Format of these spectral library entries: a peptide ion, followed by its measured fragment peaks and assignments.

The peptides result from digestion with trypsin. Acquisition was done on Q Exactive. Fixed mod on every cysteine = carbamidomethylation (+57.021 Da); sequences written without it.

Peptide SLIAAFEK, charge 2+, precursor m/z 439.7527
110.071 2
115.087 1
120.081 28 = Imm-F
128.107 3
130.086 5 = y1-NH3
136.075 3
147.112 12 = y1
157.133 5 = int(IA-CO)
173.128 100 = a2
175.119 2
185.128 12 = int(IA)
191.118 6 = int(AF-CO)
199.180 3
201.123 19 = b2
219.112 5 = int(AF)
222.123 1
240.133 4
245.128 2
249.122 4 = int(FE-CO)
256.165 10 = int(IAA)
257.196 12
258.144 14 = y2-H2O
276.154 11 = y2
277.118 6 = int(FE)
290.148 6 = int(AAF)
348.155 1 = int(AFE)
375.238 2
391.197 2
419.191 4 = int(AAFE)
423.224 14 = y3
494.261 12 = y4
565.297 24 = y5
678.380 17 = y6
How sure: 0.99

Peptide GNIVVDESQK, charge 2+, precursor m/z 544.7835
101.071 3 = Imm-Q
112.161 3
115.051 3
127.050 23
129.102 17 = y1-H2O
130.086 4 = y1-NH3
147.113 13 = y1
155.045 20 = b2-NH3
171.150 5
172.072 100 = b2
185.165 10 = int(IV-CO)
198.087 4 = int(SQ-H2O)
199.071 3
200.139 3
213.161 4 = int(IV)
216.098 6 = int(SQ)
240.134 35
245.077 16 = int(DE)
257.161 26 = a3
258.145 20 = y2-NH3
268.129 5 = b3-NH3
275.172 11 = y2
278.844 3
285.156 25 = b3
327.167 3
332.109 5 = int(DES)
339.203 16
344.147 9 = int(VDE)
362.205 23 = y3
413.171 3
429.197 10
473.238 12 = y4-H2O
491.246 20 = y4
588.266 3 = y5-H2O
589.242 3 = y5-NH3
606.274 28 = y5
705.343 58 = y6
804.415 40 = y7
805.409 11
956.186 3
How sure: 0.99

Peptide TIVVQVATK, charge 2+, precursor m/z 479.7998
101.068 14
102.055 2
110.071 8
120.081 3
129.102 11 = y1-H2O
130.086 5 = y1-NH3
136.075 4
142.122 6
147.113 7 = y1
171.148 5
173.128 4
175.118 4
183.113 3
187.144 100 = a2
199.179 7
200.139 4 = int(VQ-CO)
201.123 3 = y4-NH3^2+
209.103 2
215.139 20 = b2
228.133 9 = int(VQ)
248.160 7 = y2
269.123 2
285.227 7
299.170 2 = int(QVA)
319.196 12 = y3
327.201 22 = int(VVQ)
397.279 6
418.266 9 = y4
426.273 5 = int(VVQV)
497.307 2
528.310 3 = y5-H2O
529.300 5 = y5-NH3
546.321 7 = y5
579.250 5
603.306 3
645.392 9 = y6
732.354 7
744.456 18 = y7
838.435 4
845.435 4
How sure: 0.99